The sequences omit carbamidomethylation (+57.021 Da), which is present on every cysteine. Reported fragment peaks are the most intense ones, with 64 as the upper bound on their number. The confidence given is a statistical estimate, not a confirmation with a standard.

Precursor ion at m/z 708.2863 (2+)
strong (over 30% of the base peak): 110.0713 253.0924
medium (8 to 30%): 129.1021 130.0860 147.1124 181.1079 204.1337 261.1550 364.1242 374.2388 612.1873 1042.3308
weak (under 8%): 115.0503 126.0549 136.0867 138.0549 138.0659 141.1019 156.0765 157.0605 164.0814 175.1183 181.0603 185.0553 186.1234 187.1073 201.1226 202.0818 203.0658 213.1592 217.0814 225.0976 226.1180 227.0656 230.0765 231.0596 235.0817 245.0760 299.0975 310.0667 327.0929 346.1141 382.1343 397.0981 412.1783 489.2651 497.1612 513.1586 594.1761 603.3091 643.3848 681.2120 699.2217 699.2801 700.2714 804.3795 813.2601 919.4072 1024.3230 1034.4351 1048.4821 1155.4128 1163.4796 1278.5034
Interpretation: HDEDDSNNDLGGK, confident
PTMs: none
Chemical formula: C54H82N18O27
Calculated mass: 1414.5597 Da
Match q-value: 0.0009
Source protein: BMA-CNX-1, isoform a (bma-cnx-1, A0A0H5SQ26)
Observed mass: 1414.558 Da
Peptide ends: one end was not made by the enzyme
Order taken from the database: none
Ions assigned: 147.1124 = y1 +K | 204.1337 = y2 +G | 261.1550 = y3 +G | 374.2388 = y4 +L | 489.2651 = y5 +D | 603.3091 = y6 +N | 804.3795 = y8 +SN | 919.4072 = y9 +D | 1034.4351 = y10 +D | 1163.4796 = y11 +E | 1278.5034 = y12 +D | 253.0924 = b2 +HD | 382.1343 = b3 +E | 497.1612 = b4 +D | 612.1873 = b5 +D | 699.2217 = b6 +S | 813.2601 = b7 +N | 1042.3308 = b9 +ND | 1155.4128 = b10 +L | 129.1021 = y1-H2O | 130.0860 = y1-NH3 | 186.1234 = y2-H2O | 187.1073 = y2-NH3 | 235.0817 = b2-H2O | 364.1242 = b3-H2O | 594.1761 = b5-H2O | 681.2120 = b6-H2O | 1024.3230 = b9-H2O | 513.1586 = b9-NH3 2+ | 225.0976 = a2 | 699.2801 = p-H2O 2+ | 115.0503 = internal-GG | 185.0553 = internal-DS-H2O | 202.0818 = internal-SN | 203.0658 = internal-DS | 217.0814 = internal-DE-CO | 227.0656 = internal-DE-H2O | 230.0765 = internal-ND | 231.0596 = internal-DD | 245.0760 = internal-DE | 110.0713 = imm(H)

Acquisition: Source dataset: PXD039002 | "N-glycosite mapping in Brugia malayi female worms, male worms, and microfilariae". The sample was prepared from Brugia malayi. Sample conditions: material: microfilariae; time: microfilariae; treatment: PNGase F deglycosylation in 18O water; extract: total tryptic peptides (no enrichment). Digestion was done with trypsin. Mass spectrometer Q Exactive, fragmentation HCD.